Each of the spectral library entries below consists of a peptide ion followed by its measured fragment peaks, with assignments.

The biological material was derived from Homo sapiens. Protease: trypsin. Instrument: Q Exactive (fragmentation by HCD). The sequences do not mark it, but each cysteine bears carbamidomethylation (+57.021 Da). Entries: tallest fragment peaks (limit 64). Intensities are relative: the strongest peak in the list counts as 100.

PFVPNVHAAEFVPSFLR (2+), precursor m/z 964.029
```
136.078 / 7
147.115 / 8
175.121 / 17 (y1)
212.106 / 26 (PN internal)
217.136 / 25 (a2)
245.132 / 79 (b2)
261.161 / 7 (FL internal)
300.978 / 7
311.176 / 22 (VPN internal)
324.155 / 8
344.201 / 18 (b3)
373.196 / 9
420.240 / 6
446.226 / 12
448.238 / 13
495.259 / 12
519.275 / 14
555.292 / 6 (b5)
590.308 / 9 (PNVHAA internal)
619.359 / 33 (y5)
637.350 / 22 (y11^2)
637.837 / 17
654.358 / 13 (b6)
657.332 / 11
686.311 / 8
687.352 / 7
718.427 / 11 (y6)
740.347 / 7
767.360 / 8
784.411 / 7
785.380 / 17
791.415 / 10 (b7)
792.429 / 100 (y14^2)
841.951 / 14 (y15^2)
842.468 / 21
862.446 / 7 (b8)
865.504 / 24 (y7)
866.461 / 13
881.416 / 16
898.460 / 27
955.489 / 15 (parent-NH3^2)
955.959 / 10
956.510 / 7
981.502 / 10
994.512 / 43
999.505 / 8
1065.582 / 46 (y9)
1067.540 / 9
1128.552 / 8
1136.620 / 43 (y10)
1137.581 / 30
1147.585 / 11
1164.609 / 33
1186.627 / 12
1209.570 / 8
1273.679 / 58 (y11)
1277.672 / 10
1308.649 / 12 (b12)
1309.636 / 10
1372.719 / 11 (y12)
1443.709 / 18
1444.673 / 9
1486.745 / 11
1583.808 / 60 (y14)
```
Match confidence: 99%